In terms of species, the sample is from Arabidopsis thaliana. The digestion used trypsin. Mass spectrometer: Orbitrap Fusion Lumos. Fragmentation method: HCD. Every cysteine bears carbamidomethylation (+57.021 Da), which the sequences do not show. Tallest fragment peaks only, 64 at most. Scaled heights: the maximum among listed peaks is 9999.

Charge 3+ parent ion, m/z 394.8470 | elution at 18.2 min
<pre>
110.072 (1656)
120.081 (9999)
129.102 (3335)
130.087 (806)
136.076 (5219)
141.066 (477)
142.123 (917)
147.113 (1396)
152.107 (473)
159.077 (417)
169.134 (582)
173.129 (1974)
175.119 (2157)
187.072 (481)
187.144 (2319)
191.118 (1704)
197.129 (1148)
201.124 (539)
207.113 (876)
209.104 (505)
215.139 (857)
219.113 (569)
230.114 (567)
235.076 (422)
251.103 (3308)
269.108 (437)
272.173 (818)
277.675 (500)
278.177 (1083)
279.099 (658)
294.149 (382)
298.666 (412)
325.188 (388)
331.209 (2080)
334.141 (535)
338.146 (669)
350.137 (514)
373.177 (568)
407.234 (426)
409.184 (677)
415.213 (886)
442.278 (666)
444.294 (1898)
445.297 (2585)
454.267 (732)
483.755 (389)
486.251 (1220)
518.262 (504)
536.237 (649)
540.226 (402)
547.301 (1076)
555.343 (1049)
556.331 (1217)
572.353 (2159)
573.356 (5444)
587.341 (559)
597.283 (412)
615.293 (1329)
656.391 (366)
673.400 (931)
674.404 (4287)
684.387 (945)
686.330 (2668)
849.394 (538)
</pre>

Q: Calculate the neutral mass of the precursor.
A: Mass (neutral) 1181.519 Da, computed as (m/z − 1.00728) × 3.

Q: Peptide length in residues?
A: Length: 10 residues.

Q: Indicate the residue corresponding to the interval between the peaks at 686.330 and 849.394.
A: Gap: 163.064 | Match: tyrosine (Y) | Residue mass: 163.063

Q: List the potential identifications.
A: FADYAEAHMK (99%)

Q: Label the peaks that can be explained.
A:
- 110.072: imm. H
- 120.081: imm. F
- 129.102: y1-H2O+
- 130.087: y1-NH3+
- 136.076: imm. Y
- 147.113: y1+
- 191.118: a2+
- 219.113: b2+
- 334.141: b3+
- 338.146: int. EAH
- 350.137: int. ADY
- 409.184: int. AEAH
- 415.213: y3+
- 486.251: y4+
- 597.283: y5-H2O+
- 615.293: y5+
- 686.330: y6+
- 849.394: y7+

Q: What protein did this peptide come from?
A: L-ascorbate peroxidase 1, cytosolic (APX1, Q05431), residues 232 to 241 (shared; other genes: 1).

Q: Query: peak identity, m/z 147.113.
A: The peak at m/z 147.113 is the ion y1+, which here means the last residue (K), charge 1+.

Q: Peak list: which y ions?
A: y1, y3, y4, y5, y6 and y7.